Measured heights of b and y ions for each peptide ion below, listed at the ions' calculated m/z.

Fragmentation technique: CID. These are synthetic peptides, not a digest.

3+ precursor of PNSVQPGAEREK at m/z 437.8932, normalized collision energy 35
147.113 5 y(1)
212.103 15 b(2)
216.632 8 y(3) 2+
276.155 6 y(2)
281.153 3 y(4) 2+
299.135 5 b(3)
316.672 4 y(5) 2+
345.182 1 y(6) 2+
393.709 100 y(7) 2+
398.203 18 b(4)
432.257 69 y(3)
457.738 6 y(8) 2+
507.272 12 y(9) 2+
526.262 22 b(5)
550.788 97 y(10) 2+
561.299 13 y(4)
583.283 23 b(11) 2+
607.810 81 y(11) 2+
623.315 1 b(6)
632.336 11 y(5)
680.336 5 b(7)
689.358 9 y(6)
751.373 1 b(8)
786.410 34 y(7)
880.416 1 b(9)
914.469 2 y(8)
1013.537 1 y(9)

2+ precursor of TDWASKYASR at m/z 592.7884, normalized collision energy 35
175.119 1 y(1)
217.082 2 b(2)
262.151 2 y(2)
312.677 1 y(5) 2+
333.188 5 y(3)
345.166 1 b(6) 2+
356.193 1 y(6) 2+
391.711 2 y(7) 2+
403.161 8 b(3)
462.217 1 b(8) 2+
474.198 7 b(4)
484.751 100 y(8) 2+
496.251 19 y(4)
542.265 7 y(9) 2+
561.230 5 b(5)
624.346 9 y(5)
689.325 1 b(6)
711.378 28 y(6)
782.416 21 y(7)
852.389 2 b(7)
923.426 1 b(8)
968.495 5 y(8)
1010.458 1 b(9)
1083.522 1 y(9)

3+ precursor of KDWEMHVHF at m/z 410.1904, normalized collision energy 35
152.076 1 y(2) 2+
166.086 51 y(1)
244.129 5 b(2)
270.140 13 y(4) 2+
280.129 1 b(4) 2+
303.145 9 y(2)
335.660 90 y(5) 2+
402.214 22 y(3)
414.179 2 b(6) 2+
430.208 1 b(3)
463.713 2 b(7) 2+
493.221 38 y(7) 2+
532.243 100 b(8) 2+
539.273 18 y(4)
550.735 64 y(8) 2+
559.251 15 b(4)
670.313 7 y(5)
690.292 3 b(5)
799.356 7 y(6)
827.350 1 b(6)
926.419 3 b(7)

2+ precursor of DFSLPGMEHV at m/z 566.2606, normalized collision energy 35
255.145 1 y(2)
263.103 13 b(2)
335.155 4 y(6) 2+
350.135 11 b(3)
384.188 2 y(3)
391.697 1 y(7) 2+
435.213 5 y(8) 2+
463.219 19 b(4)
507.721 10 b(9) 2+
515.228 1 y(4)
560.271 1 b(5)
572.250 2 y(5)
617.293 1 b(6)
669.302 100 y(6)
748.333 2 b(7)
782.387 8 y(7)
869.419 27 y(8)
877.376 1 b(8)
1014.435 1 b(9)
1016.487 1 y(9)

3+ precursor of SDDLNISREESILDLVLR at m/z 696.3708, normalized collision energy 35
203.066 1 b(2)
288.203 14 y(2)
308.195 1 y(5) 2+
318.093 5 b(3)
364.737 2 y(6) 2+
387.271 21 y(3)
421.279 1 y(7) 2+
431.177 3 b(4)
451.222 2 b(8) 2+
464.795 3 y(8) 2+
500.355 19 y(4)
515.744 3 b(9) 2+
529.316 2 y(9) 2+
545.220 4 b(5)
580.265 22 b(10) 2+
615.382 100 y(5)
623.781 30 b(11) 2+
658.304 14 b(6)
680.323 36 b(12) 2+
715.404 25 y(12) 2+
728.466 80 y(6)
736.865 32 b(13) 2+
745.336 1 b(7)
771.946 16 y(13) 2+
794.378 29 b(14) 2+
828.968 20 y(14) 2+
841.551 15 y(7)
850.921 20 b(15) 2+
885.510 7 y(15) 2+
900.455 35 b(16) 2+
901.437 19 b(8)
928.583 17 y(8)
943.023 5 y(16) 2+
956.997 25 b(17) 2+
1000.537 1 y(17) 2+
1030.480 2 b(9)
1057.625 1 y(9)
1159.523 4 b(10)
1186.668 1 y(10)
1246.555 5 b(11)
1342.769 1 y(11)
1359.639 2 b(12)
1429.801 1 y(12)
1472.723 1 b(13)
1587.750 1 b(14)

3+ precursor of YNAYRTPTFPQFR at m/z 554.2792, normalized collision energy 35
175.119 1 y(1)
225.627 1 y(3) 2+
274.153 11 y(4) 2+
278.114 15 b(2)
322.187 1 y(2)
334.661 1 b(5) 2+
347.687 4 y(5) 2+
349.151 6 b(3)
385.185 1 b(6) 2+
398.211 1 y(6) 2+
433.711 1 b(7) 2+
446.737 2 y(7) 2+
450.246 2 y(3)
484.235 3 b(8) 2+
497.261 1 y(8) 2+
512.214 1 b(4)
547.299 20 y(4)
575.312 5 y(9) 2+
606.296 1 b(10) 2+
656.844 31 y(10) 2+
668.315 1 b(5)
670.325 1 b(11) 2+
692.362 100 y(11) 2+
694.367 5 y(5)
743.859 1 b(12) 2+
749.383 15 y(12) 2+
769.363 2 b(6)
795.415 2 y(6)
866.416 1 b(7)
892.468 1 y(7)
967.463 1 b(8)
993.515 1 y(8)
1114.532 2 b(9)

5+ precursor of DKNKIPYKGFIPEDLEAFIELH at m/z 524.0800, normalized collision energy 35
156.077 3 y(1)
199.605 1 y(3) 2+
200.455 1 b(5) 3+
244.129 1 b(2)
256.147 13 y(4) 2+
269.161 6 y(2)
287.161 1 b(7) 3+
300.179 4 b(5) 2+
329.682 32 y(5) 2+
329.859 32 b(8) 3+
348.706 1 b(6) 2+
348.866 1 b(9) 3+
358.172 1 b(3)
397.889 1 b(10) 3+
398.203 45 y(3)
429.721 3 y(7) 2+
430.237 2 b(7) 2+
435.584 8 b(11) 3+
467.934 3 b(12) 3+
486.263 4 y(8) 2+
486.267 4 b(4)
494.285 2 b(8) 2+
510.949 1 b(13) 3+
511.287 100 y(4)
543.777 2 y(9) 2+
586.642 1 y(15) 3+
596.330 1 b(10) 2+
599.351 2 b(5)
656.825 4 y(11) 2+
658.356 57 y(5)
673.347 2 y(17) 3+
701.398 1 b(12) 2+
711.042 1 y(18) 3+
713.367 1 y(12) 2+
729.393 31 y(6)
740.396 5 b(19) 3+
753.740 1 y(19) 3+
765.919 1 b(13) 2+
815.412 1 y(14) 2+
823.433 26 b(14) 2+
834.453 1 y(21) 3+
858.436 4 y(7)
859.467 2 b(7)
879.975 8 b(15) 2+
944.496 12 b(16) 2+
960.991 1 y(16) 2+
971.520 2 y(8)
980.015 18 b(17) 2+
1044.584 1 b(9)
1053.549 1 b(18) 2+
1086.547 1 y(9)
1174.612 1 b(20) 2+
1191.652 1 b(10)
1215.589 1 y(10)
1304.736 1 b(11)
1312.642 1 y(11)

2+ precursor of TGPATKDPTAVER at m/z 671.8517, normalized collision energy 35
256.129 4 b(3)
304.162 4 y(2)
327.166 9 b(4)
336.172 1 b(7) 2+
336.687 1 y(6) 2+
394.201 1 y(7) 2+
403.230 3 y(3)
428.214 10 b(5)
435.222 1 b(9) 2+
458.248 3 y(8) 2+
470.740 1 b(10) 2+
474.267 6 y(4)
508.772 7 y(9) 2+
520.275 2 b(11) 2+
544.291 3 y(10) 2+
556.309 15 b(6)
575.315 5 y(5)
584.796 3 b(12) 2+
592.817 100 y(11) 2+
621.328 19 y(12) 2+
672.367 1 y(6)
768.389 1 b(8)
787.394 71 y(7)
869.436 1 b(9)
915.489 47 y(8)
940.473 4 b(10)
1016.537 36 y(9)
1039.542 4 b(11)
1087.574 5 y(10)
1168.584 10 b(12)
1184.627 1 y(11)
1241.648 1 y(12)

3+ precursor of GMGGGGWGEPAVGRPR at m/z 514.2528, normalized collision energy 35
175.119 1 y(1)
189.069 3 b(2)
243.151 1 y(4) 2+
246.091 1 b(3)
272.172 1 y(2)
303.112 1 b(4)
328.204 1 y(6) 2+
360.134 1 b(5)
376.730 1 y(7) 2+
417.155 1 b(6)
428.273 1 y(3)
441.251 1 y(8) 2+
469.762 19 y(9) 2+
485.294 1 y(4)
562.802 4 y(10) 2+
584.363 1 y(5)
591.312 6 y(11) 2+
603.234 2 b(7)
619.823 8 y(12) 2+
648.334 8 y(13) 2+
655.400 1 y(6)
660.256 1 b(8)
676.845 100 y(14) 2+
742.365 1 y(15) 2+
752.453 1 y(7)
789.298 1 b(9)
881.495 1 y(8)
957.388 1 b(11)
1056.457 1 b(12)

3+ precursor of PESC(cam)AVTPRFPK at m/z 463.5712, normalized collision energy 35
147.113 1 y(1)
196.121 1 y(3) 2+
227.103 16 b(2)
244.166 3 y(2)
274.171 1 y(4) 2+
314.135 7 b(3)
322.698 14 y(5) 2+
373.221 37 y(6) 2+
391.234 1 y(3)
422.756 3 y(7) 2+
474.165 5 b(4)
499.740 5 b(9) 2+
538.289 9 y(9) 2+
545.202 21 b(5)
547.335 2 y(4)
573.274 22 b(10) 2+
581.805 100 y(10) 2+
621.800 6 b(11) 2+
644.271 55 b(6)
644.388 55 y(5)
646.327 42 y(11) 2+
745.319 23 b(7)
745.436 23 y(6)
844.504 4 y(7)
915.541 2 y(8)
998.472 1 b(9)
1145.541 1 b(10)

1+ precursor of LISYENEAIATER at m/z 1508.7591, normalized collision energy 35
476.246 6 y(4)
477.271 1 b(4)
589.330 6 y(5)
606.313 6 b(5)
660.367 61 y(6)
789.410 25 y(7)
849.399 4 b(7)
903.453 100 y(8)
920.436 10 b(8)
1032.496 8 y(9)
1033.520 3 b(9)
1104.557 3 b(10)
1195.559 18 y(10)
1205.605 1 b(11)
1282.591 23 y(11)
1334.647 2 b(12)
1395.675 9 y(12)